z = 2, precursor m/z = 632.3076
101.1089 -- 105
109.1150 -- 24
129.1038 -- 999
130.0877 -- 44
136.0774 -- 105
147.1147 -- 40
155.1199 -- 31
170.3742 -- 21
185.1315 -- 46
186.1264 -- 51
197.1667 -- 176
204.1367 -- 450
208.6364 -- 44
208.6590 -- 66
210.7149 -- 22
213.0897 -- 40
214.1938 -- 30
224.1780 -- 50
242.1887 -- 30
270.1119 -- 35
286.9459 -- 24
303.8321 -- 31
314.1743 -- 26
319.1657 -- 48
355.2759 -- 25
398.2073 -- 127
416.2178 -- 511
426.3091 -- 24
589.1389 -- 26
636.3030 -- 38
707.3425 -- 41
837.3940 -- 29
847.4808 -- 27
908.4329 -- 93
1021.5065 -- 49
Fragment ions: nothing assigned
Putative peptide: unidentified
Measured neutral mass: 1262.601 Da

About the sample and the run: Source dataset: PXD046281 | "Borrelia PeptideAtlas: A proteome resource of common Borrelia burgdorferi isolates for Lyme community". Sample source (organism): Borreliella burgdorferi. Experimental condition: strain: B31; time: stationary phase; method: Q Exactive.